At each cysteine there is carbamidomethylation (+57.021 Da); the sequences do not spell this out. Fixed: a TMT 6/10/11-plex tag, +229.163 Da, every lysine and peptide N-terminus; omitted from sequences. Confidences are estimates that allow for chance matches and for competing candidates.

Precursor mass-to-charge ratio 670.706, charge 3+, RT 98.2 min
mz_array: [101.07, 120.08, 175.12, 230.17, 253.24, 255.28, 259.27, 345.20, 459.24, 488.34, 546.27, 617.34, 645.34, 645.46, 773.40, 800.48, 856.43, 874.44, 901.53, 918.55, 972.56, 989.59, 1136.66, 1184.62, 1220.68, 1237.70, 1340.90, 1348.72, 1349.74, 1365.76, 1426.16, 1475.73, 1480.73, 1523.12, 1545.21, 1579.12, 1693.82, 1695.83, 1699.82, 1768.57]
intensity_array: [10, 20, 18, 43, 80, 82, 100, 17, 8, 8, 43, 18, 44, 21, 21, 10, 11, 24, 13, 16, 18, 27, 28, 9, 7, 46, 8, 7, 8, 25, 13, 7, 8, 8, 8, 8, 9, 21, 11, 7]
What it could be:
- DNSVQTFATGDKLR (99%)
Mods: only the fixed ones | Formula: C81[13C]8H146N22[15N]2O28 | Bonds covered: 10 of 13 | Species: Mytilus galloprovincialis | Neutral mass: 2009.096 Da | Order not fixed by the main ion series: T9-D11, K12-L13
Fragment annotation:
ion	m/z
imm Q	101.07
imm F	120.08
y1	175.12
tag ion	230.17
b1	345.20
b2	459.24
b3	546.27
a4	617.34
b4	645.34
y3	645.46
b5	773.40
y5-17	800.48
b6-18	856.43
b6	874.44
y6-17	901.53
y6	918.55
y7-17	972.56
y7	989.59
y8	1136.66
y9-17	1220.68
y9	1237.70
y10-17	1348.72
y10-17 iso1	1349.74
y10	1365.76

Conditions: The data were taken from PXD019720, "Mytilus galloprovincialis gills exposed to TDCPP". Species: Mytilus galloprovincialis. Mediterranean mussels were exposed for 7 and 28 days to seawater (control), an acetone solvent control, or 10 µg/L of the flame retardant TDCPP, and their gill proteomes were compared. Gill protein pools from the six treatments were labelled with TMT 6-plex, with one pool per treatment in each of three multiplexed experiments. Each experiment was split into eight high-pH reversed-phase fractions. Recorded for this sample: run type: fraction series; material: gills; mixed conditions: control, solvent control (acetone) and TDCPP 10 µg/L at 7 and 28 days; extract: high pH reversed-phase peptide fraction; fraction: fraction 5. Protease for the digest: trypsin. Instrument used: LTQ Orbitrap Elite.